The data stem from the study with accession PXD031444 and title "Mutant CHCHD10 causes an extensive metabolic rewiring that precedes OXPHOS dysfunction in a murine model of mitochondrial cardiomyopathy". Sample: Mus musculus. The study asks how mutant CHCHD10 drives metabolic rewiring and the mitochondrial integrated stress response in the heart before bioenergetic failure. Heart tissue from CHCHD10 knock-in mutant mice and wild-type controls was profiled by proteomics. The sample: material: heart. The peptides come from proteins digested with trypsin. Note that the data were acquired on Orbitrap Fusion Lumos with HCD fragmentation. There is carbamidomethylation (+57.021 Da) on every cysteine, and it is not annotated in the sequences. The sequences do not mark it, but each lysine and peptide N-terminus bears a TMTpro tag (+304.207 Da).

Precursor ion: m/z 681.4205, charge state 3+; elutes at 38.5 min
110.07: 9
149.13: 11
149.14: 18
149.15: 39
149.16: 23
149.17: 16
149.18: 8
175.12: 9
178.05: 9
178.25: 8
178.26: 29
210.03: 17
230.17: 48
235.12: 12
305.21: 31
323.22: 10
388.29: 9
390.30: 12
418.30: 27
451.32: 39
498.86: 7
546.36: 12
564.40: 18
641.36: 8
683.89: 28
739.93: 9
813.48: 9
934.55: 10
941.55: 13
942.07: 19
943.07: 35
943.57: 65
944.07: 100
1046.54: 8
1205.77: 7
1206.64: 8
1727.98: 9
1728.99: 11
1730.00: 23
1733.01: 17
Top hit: LQQENEKLK
Estimated probability: 99%
Modified residues: only the fixed ones | Elemental formula: C72[13C]21H159N17[15N]6O26 | Precursor error: +2.1 ppm | Explained intensity: 20% | Bond coverage: 5 of 8 | Source protein: Leucine zipper transcription factor-like protein 1 (Lztfl1, Q9JHQ5) | Measured neutral mass: 2041.240 Da | Residues the ladder does not order: Q3-E6
Annotated peaks:
cleaved tag	305.21
a1	390.30
b1	418.30
y1	451.32
y3^2	498.86
b2	546.36
y2	564.40
b7^2	739.93
b6	1046.54